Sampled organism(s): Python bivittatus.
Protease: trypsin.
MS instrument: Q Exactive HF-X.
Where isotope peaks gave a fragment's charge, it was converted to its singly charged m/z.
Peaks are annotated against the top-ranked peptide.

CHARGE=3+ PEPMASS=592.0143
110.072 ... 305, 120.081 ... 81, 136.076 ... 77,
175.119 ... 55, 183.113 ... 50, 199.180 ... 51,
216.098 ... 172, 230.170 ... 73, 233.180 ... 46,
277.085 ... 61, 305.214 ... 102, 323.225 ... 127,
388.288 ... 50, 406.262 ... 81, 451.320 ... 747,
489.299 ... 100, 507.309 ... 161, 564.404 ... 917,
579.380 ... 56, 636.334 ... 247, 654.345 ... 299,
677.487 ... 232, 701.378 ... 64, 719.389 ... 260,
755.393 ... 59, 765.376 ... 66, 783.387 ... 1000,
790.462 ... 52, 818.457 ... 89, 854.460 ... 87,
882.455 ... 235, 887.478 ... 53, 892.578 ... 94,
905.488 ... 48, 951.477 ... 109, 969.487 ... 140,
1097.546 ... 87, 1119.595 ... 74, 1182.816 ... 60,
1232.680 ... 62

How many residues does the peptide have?
It contains 10 residues.

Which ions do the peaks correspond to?
451.320 (y(1) +K[+304.2071]); 564.404 (y(2) +L); 677.487 (y(3) +I); 892.578 (y(5) +SQ); 406.262 (b(1) +[+304.2071]-T); 507.309 (b(2) +T); 654.345 (b(3) +M[+15.9949]); 783.387 (b(4) +E); 882.455 (b(5) +V); 969.487 (b(6) +S); 1097.546 (b(7) +Q); 489.299 (b(2)-H2O); 636.334 (b(3)-H2O); 719.389 (b(4)-CH4SO); 765.376 (b(4)-H2O); 818.457 (b(5)-CH4SO); 905.488 (b(6)-CH4SO); 951.477 (b(6)-H2O); 755.393 (a(4)); 854.460 (a(5)); 216.098 (int(SQ)); 277.085 (int(M[+15.9949]E)); 305.214 (tag ion)

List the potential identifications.
[+304.2071]-TTM[+15.9949]EVSQILK[+304.2071] (confidence 0.99)

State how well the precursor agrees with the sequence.
That is an error of +0.4 ppm, since the calculated m/z is 592.0140.

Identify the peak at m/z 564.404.
m/z 564.404 is labelled y(2), which refers to the last 2 residues (LK), charge 1+.

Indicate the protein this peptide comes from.
D-2-hydroxyglutarate dehydrogenase, mitochondrial (D2HGDH, A0A9F5J7K6), residues 183 to 192.

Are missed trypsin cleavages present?
None.